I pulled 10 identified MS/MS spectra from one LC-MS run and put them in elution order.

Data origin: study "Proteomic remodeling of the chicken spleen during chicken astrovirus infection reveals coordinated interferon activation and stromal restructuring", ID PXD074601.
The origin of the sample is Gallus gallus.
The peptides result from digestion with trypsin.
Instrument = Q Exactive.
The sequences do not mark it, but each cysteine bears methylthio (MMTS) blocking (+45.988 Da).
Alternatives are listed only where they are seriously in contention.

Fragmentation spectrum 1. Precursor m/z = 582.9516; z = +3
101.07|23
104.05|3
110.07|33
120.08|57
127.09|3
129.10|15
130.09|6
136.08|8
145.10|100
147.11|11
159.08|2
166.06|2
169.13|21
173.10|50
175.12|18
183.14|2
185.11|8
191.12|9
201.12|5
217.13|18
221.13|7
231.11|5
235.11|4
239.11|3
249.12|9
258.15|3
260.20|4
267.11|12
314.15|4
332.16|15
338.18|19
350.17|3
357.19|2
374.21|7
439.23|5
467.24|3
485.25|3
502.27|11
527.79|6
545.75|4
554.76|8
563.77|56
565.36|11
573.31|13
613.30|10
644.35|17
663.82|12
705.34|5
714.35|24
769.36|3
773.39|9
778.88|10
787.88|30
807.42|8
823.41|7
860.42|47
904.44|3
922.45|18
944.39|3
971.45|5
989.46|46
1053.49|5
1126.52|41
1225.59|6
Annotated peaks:
y1 +R 175.12
y3 +QA 374.21
y4 +Q 502.27
y5 +A 573.31
y6 +A 644.35
y7 +E 773.39
y8 +S 860.42
y9 +E 989.46
y10 +H 1126.52
y10²⁺ 563.77
y11 +V 1225.59
y11²⁺ 613.30
y12²⁺ +T 663.82
y13²⁺ +T 714.35
y14²⁺ +F 787.88
y3-NH3 357.19
y4-NH3 485.25
y9-H2O 971.45
y10-H2O²⁺ 554.76
y13-H2O²⁺ 705.34
y14-H2O²⁺ 778.88
a2 145.10
int HE-CO 239.11
int HE 267.11
int FTT-H2O 332.16
int TVH 338.18
int FTT 350.17
int TTVH 439.23
H immonium 110.07
F immonium 120.08
Peptide matches:
1) TAFTTVHESEAAQQAR (confident, 99%)
Elemental formula: C73H115N23O27 | Cleavages seen: 13 of 15 | Observed mass: 1745.833 Da | Residues the ladder does not order: T1-A2, Q14-A15

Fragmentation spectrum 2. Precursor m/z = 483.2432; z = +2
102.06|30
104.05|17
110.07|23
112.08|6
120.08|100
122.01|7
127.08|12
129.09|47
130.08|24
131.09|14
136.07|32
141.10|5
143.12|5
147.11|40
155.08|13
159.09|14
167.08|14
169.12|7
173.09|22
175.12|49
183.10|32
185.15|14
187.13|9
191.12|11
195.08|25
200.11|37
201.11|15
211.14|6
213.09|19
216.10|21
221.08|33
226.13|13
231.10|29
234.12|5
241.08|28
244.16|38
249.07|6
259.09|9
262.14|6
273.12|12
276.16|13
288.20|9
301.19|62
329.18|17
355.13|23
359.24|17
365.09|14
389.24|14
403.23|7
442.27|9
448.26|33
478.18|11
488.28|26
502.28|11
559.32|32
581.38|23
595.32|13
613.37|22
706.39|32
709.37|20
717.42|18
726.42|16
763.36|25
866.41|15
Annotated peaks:
y1 +K 147.11
y2 +E 276.16
y3 +I 389.24
y6 +TNI 717.42
y7 +C 866.41
b2 +VC 249.07
y1-NH3 130.08
a2 221.08
E immonium 102.06
Peptide matches:
1) VCTNIIEK (fairly confident, 90%)
Elemental formula: C40H72N10O13S2 | Cleavages seen: 5 of 7 | Observed mass: 964.472 Da | Residues the ladder does not order: T3-I5

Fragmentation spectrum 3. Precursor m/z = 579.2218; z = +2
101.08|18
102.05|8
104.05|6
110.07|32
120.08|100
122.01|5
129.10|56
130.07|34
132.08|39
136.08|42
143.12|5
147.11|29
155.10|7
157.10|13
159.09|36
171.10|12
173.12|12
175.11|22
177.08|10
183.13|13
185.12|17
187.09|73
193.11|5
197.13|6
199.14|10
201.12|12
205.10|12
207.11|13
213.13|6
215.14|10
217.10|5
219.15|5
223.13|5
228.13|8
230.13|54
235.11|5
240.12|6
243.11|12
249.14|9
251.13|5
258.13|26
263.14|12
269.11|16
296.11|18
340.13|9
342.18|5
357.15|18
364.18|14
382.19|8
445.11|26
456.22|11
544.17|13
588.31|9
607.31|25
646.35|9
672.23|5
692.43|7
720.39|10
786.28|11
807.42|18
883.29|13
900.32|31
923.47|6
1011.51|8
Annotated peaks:
y2 +CK 296.11
y3 +C 445.11
y4 +V 544.17
y5 +Q 672.23
y6 +N 786.28
y7 +N 900.32
b2 +AW 258.13
y7-NH3 883.29
a2 230.13
int NNQ 357.15
int NNQV 456.22
W immonium 159.09
Peptide matches:
1) AWNNQVCCK (confident, 99%)
Elemental formula: C46H72N14O13S4 | Cleavages seen: 6 of 8 | Observed mass: 1156.429 Da | Residues the ladder does not order: A1-W2, C8-K9
Probably mixed in: FGFSIGSQTSK/2 at m/z 579.79, with b2 205.10, y6 607.31, y7 720.39, y8 807.42, y10 1011.51

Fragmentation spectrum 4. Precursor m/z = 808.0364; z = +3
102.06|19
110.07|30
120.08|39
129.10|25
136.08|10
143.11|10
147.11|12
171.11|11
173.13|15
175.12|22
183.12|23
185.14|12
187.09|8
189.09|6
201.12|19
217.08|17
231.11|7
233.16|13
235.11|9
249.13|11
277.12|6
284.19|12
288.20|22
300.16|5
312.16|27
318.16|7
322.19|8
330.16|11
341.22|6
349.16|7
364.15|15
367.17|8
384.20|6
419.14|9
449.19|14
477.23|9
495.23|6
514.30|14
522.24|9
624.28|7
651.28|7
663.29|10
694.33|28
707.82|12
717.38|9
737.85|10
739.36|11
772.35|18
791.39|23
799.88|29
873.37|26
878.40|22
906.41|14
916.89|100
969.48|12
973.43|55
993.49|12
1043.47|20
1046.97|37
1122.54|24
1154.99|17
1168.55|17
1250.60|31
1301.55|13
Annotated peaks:
y1 +R 175.12
y2 +L 288.20
y4 +PE 514.30
y5 +C 663.29
y6 +K 791.39
y7 +D 906.41
y8 +H 1043.47
y8²⁺ 522.24
y10 +EE 1301.55
y10²⁺ 651.28
y11²⁺ +I 707.82
y12²⁺ +E 772.35
y14²⁺ +SD 873.37
y15²⁺ +S 916.89
y16²⁺ +L 973.43
y17²⁺ +F 1046.97
y19²⁺ +SE 1154.99
b2 +LS 201.12
b3 +E 330.16
b4 +F 477.23
b11 1250.60
b3-H2O 312.16
a2 173.13
int EF 277.12
int SEF 364.15
int SSDE 419.14
E immonium 102.06
H immonium 110.07
F immonium 120.08
Peptide matches:
1) LSEFLSSDEIEEHDKCPELR (confident, 99%)
Elemental formula: C102H160N26O38S2 | Cleavages seen: 17 of 19 | Observed mass: 2421.087 Da | Residues the ladder does not order: S7-D8, P17-E18

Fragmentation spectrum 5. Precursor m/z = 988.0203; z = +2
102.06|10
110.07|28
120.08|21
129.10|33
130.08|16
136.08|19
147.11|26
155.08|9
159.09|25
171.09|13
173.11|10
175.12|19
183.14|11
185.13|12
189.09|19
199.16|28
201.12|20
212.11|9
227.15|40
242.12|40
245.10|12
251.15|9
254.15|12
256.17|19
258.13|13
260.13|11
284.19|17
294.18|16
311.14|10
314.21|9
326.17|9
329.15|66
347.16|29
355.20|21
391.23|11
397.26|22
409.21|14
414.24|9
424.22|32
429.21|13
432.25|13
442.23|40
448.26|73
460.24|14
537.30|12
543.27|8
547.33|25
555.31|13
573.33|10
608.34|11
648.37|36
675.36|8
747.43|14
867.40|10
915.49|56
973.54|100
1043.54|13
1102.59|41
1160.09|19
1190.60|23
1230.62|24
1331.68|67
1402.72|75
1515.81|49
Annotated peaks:
y1 +K 147.11
y2 +F 294.18
y3 +P 391.23
y4 +G 448.26
y5 +V 547.33
y6 +T 648.37
y7 +V 747.43
y9 +PE 973.54
y10 +E 1102.59
y12 +TQ 1331.68
y13 +A 1402.72
y14 +L 1515.81
b2 +ST 189.09
b3 +A 260.13
b4 +S 347.16
b5 +I 460.24
b6 +L 573.33
y1-H2O 129.10
y10-NH3²⁺ 543.27
b4-H2O 329.15
b5-H2O 442.23
b6-H2O 555.31
a5 432.25
int GP 155.08
int LA 185.13
int SI 201.12
int VGP 254.15
int SIL 314.21
int PEV 326.17
int TVGP 355.20
int LATQ 414.24
E immonium 102.06
F immonium 120.08
Peptide matches:
1) STASILATQEPEVTVGPFK (confident, 99%)
Elemental formula: C88H143N21O30 | Cleavages seen: 15 of 18 | Observed mass: 1974.026 Da | Residues the ladder does not order: S1-T2, T8-Q9, P11-E12

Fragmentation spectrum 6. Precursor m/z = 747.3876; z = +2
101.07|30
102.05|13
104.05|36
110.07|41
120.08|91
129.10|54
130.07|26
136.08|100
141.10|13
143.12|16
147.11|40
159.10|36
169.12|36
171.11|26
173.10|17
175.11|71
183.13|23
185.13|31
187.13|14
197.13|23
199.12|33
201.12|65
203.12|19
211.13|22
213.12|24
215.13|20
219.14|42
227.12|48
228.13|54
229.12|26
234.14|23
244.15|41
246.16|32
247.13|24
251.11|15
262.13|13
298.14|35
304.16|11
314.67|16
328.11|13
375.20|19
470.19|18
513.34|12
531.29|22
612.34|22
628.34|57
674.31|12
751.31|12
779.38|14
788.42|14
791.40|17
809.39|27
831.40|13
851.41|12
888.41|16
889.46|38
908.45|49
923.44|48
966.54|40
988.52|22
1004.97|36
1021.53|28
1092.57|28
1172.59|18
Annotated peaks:
y1 +K 147.11
y7 788.42
y8 +T 889.46
y9 +V 988.52
b2 +LN 228.13
b3 +F 375.20
M immonium 104.05
F immonium 120.08
Peptide matches:
1) LNFMVTGLQDIDK (confident, 99%)
Elemental formula: C66H108N16O21S | Cleavages seen: 6 of 12 | Observed mass: 1492.761 Da | Residues the ladder does not order: L1-N2, G7-D12

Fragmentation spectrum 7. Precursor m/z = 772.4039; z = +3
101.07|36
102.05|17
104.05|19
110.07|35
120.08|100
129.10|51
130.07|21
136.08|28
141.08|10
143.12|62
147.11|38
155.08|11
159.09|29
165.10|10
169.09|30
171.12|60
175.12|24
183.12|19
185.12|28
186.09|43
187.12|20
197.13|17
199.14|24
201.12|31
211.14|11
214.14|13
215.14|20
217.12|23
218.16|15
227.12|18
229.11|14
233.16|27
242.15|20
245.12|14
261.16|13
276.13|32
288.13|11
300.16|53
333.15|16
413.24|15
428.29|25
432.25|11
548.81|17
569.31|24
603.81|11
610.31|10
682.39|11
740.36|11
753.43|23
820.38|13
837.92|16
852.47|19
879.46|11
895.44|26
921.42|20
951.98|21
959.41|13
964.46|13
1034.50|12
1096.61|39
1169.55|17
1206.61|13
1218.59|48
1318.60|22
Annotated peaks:
y1 +K 147.11
y4 +PAL 428.29
y11 1218.59
y15²⁺ 837.92
y16²⁺ +D 895.44
y17²⁺ +I 951.98
b2 +GL 171.12
b3 +E 300.16
b4 +L 413.24
a2 143.12
Q immonium 101.07
Peptide matches:
1) GLELIDLQSKPQDTSCLPALK (fairly confident, 90%)
Elemental formula: C100H171N25O33S2 | Cleavages seen: 8 of 20 | Observed mass: 2314.190 Da | Residues the ladder does not order: G1-L2, L7-K10, P11-L17, P18-L20
Probably mixed in: ANFQISNSDEDPFVAIHVDAK/3 at m/z 773.04, with b2 186.09, y4 432.25, y5 569.31, y6 682.39, y7 753.43, y10 1096.61

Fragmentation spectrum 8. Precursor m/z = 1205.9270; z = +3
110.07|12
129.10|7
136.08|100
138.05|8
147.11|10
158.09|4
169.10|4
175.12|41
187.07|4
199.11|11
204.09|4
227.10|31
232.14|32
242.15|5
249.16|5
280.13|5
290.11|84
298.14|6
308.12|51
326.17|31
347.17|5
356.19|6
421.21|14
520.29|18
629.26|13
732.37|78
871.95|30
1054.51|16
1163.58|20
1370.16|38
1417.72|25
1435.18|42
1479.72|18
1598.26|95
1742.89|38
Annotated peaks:
y1 +R 175.12
y4 +MTI 520.29
y6 +PD 732.37
y12 1417.72
y15 +PEV 1742.89
y15²⁺ 871.95
y20²⁺ 1163.58
y25²⁺ 1370.16
y29²⁺ 1598.26
b3 +GSY 308.12
b4 +L 421.21
y1-NH3 158.09
b3-H2O 290.11
a3 280.13
int PE-CO 199.11
int PE 227.10
int QI 242.15
int NQI 356.19
Y immonium 136.08
Peptide matches:
1) GSYLPEVMGDGLANQINNPEVEVDITKPDMTIR (fairly confident, 90%)
Elemental formula: C155H251N41O54S2 | Cleavages seen: 9 of 32 | Observed mass: 3614.759 Da | Residues the ladder does not order: G1-Y3, P5-M8, G9-A13, N14-N18, P19-V21, E22-K27, P28-D29, M30-I32

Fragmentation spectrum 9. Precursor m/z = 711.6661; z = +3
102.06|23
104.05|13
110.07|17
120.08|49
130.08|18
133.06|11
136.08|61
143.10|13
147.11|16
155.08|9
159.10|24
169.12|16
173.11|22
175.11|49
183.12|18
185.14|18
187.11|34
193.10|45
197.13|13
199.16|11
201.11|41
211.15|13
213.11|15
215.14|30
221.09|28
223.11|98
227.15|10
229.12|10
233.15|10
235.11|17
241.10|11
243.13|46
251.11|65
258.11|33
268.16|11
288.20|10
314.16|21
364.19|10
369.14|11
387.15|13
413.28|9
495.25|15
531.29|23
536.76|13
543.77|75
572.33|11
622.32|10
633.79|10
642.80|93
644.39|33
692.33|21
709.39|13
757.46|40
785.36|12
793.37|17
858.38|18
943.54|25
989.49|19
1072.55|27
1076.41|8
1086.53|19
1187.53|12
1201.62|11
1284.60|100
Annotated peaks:
y4 572.33
y5 +H 709.39
y6 +C 858.38
y8²⁺ +TL 536.76
y9 +D 1187.53
y10 +P 1284.60
y10²⁺ 642.80
y11²⁺ +V 692.33
y13²⁺ +AD 785.36
b2 +SY 251.11
b3 +L 364.19
y10-H2O²⁺ 633.79
a2 223.11
int EAAD 387.15
H immonium 110.07
F immonium 120.08
Y immonium 136.08
Peptide matches:
1) SYLEAADVPDTLCHHLFR (confident, 99%)
Elemental formula: C94H141N25O28S2 | Cleavages seen: 10 of 17 | Observed mass: 2131.976 Da | Residues the ladder does not order: S1-Y2, E4-A5, A6-D7, T11-L12, H15-R18
Probably mixed in: GYEEWLLNEIR/2 at m/z 711.36, with b2 221.09, y2 288.20, y4 531.29, y6 757.46, y7 943.54, y9 1201.62

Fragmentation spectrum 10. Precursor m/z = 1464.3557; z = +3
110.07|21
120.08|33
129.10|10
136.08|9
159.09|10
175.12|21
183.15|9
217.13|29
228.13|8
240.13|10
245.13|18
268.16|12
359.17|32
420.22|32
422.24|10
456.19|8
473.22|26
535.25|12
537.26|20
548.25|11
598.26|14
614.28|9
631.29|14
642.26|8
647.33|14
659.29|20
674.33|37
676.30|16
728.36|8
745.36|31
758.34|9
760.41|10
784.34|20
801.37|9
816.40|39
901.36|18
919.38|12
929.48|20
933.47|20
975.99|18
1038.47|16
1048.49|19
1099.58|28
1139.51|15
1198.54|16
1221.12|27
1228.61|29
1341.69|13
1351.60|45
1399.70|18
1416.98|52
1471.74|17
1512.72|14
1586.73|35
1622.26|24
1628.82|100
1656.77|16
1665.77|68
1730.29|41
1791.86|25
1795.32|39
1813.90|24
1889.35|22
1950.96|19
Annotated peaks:
y3 +QFK 422.24
y4 +D 537.26
y5 +H 674.33
y6 +A 745.36
y7 +A 816.40
y8 +I 929.48
y10 +GL 1099.58
y11 +E 1228.61
y12 +I 1341.69
y16 1813.90
y17 +H 1950.96
y17²⁺ 975.99
y21²⁺ 1221.12
y28²⁺ 1622.26
y29²⁺ +S 1665.77
y30²⁺ +E 1730.29
b3 +AAP 240.13
b7 801.37
y1-H2O 129.10
y26-NH3²⁺ 1512.72
y29-H2O²⁺ 1656.77
b6-NH3 598.26
b7-NH3 784.34
int PFN 359.17
int PFNNW 659.29
H immonium 110.07
F immonium 120.08
W immonium 159.09
Peptide matches:
1) AAPFNNWMESAMEDLQDMFIVHTIEEIEGLIAAHDQFK (fairly confident, 90%)
Elemental formula: C196H292N48O61S3 | Cleavages seen: 17 of 37 | Observed mass: 4390.045 Da | Residues the ladder does not order: A1-P3, F4-W7, A11-D17, M18-V21, T23-E26, G29-L30, Q36-K38